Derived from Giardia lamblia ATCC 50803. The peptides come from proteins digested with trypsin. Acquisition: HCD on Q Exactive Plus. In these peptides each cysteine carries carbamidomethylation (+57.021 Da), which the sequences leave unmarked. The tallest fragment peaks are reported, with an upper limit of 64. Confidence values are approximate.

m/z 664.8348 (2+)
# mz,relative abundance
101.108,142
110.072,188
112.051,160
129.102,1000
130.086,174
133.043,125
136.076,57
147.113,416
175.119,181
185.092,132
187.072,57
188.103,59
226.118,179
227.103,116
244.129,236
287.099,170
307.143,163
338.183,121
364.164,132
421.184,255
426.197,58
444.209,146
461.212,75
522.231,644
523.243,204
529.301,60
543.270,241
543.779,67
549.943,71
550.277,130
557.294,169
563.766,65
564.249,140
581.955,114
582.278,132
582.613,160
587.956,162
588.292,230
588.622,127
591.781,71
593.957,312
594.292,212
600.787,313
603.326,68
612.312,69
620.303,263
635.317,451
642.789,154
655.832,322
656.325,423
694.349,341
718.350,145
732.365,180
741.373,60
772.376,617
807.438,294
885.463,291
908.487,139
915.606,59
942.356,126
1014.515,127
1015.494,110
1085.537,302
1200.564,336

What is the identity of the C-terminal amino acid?
Lysine, written K.

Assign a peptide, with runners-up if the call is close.
KDAELHITGGCK
Estimated confidence: firm, 99%

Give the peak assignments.
mz,ion
101.108,a1+
110.072,imm. H
129.102,y1-H2O+
130.086,y1-NH3+
133.043,imm. C(cam)
147.113,y1+
187.072,int(DA)
226.118,b2-H2O+
227.103,b2-NH3+
244.129,b2+
307.143,y2+
364.164,y3+
421.184,y4+
426.197,b4-H2O+
444.209,b4+
522.231,y5+
543.270,y10++
557.294,b5+
591.781,b11++
600.787,y11++
635.317,y6+
655.832,parent-H2O++
656.325,parent-NH3++
694.349,b6+
772.376,y7+
807.438,b7+
885.463,y8+
908.487,b8+
1085.537,y10+
1200.564,y11+